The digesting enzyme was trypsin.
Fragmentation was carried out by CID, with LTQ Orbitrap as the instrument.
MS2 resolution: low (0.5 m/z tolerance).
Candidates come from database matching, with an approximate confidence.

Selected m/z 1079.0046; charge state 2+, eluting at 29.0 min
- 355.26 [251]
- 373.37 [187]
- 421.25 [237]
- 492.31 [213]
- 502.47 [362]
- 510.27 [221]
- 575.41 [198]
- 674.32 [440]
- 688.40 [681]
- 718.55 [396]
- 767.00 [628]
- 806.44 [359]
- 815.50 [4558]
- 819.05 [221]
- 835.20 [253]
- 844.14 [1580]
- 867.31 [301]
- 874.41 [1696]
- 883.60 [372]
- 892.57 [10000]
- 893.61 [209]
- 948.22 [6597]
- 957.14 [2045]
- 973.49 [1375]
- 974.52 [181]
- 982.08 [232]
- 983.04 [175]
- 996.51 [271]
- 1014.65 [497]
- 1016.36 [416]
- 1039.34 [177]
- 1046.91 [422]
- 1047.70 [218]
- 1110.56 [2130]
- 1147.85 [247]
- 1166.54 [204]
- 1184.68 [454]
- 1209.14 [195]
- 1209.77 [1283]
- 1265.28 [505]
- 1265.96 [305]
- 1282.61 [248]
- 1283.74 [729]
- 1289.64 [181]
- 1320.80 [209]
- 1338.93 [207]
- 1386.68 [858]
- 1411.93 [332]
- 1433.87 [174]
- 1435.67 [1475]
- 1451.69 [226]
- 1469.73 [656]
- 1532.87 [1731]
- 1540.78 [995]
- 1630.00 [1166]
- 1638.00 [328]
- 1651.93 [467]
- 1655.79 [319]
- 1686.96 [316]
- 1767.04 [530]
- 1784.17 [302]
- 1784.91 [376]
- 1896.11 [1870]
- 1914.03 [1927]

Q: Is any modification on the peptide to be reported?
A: None to report.

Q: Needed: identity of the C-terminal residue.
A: Residue: lysine (K).

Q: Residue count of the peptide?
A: A total of 18 residues.

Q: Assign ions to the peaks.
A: 373.37 y3 +EPK, 502.47 y4 +E, 688.40 y5 +W, 874.41 y6 +W, 973.49 y7 +V, 1110.56 y8 +H, 1209.77 y9 +V, 1435.67 y11 +PE, 718.55 y11++, 1532.87 y12 +P, 767.00 y12++, 1630.00 y13 +P, 815.50 y13++, 1686.96 y14 +G, 844.14 y14++, 892.57 y15++ +P, 957.14 y16++ +E, 1014.65 y17++ +D, 1184.68 b11, 1283.74 b12 +V, 1469.73 b13 +W, 1655.79 b14 +W, 1784.91 b15 +E, 1914.03 b16 +E, 355.26 y3-H2O, 1320.80 y10-H2O, 510.27 b5-H2O, 1166.54 b11-H2O, 1451.69 b13-H2O, 1638.00 b14-H2O, 948.22 b9 or y16-H2O++, 1896.11 y16-NH3 or b16-H2O, 974.52 y7 isotope

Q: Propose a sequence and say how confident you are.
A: EDEPGPPPEVHVWWEEPK - 0.99

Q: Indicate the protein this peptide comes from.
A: Apolipoprotein E (A0A8D0NI87, Sus scrofa), residues 569 to 586 (shared; other genes: 2).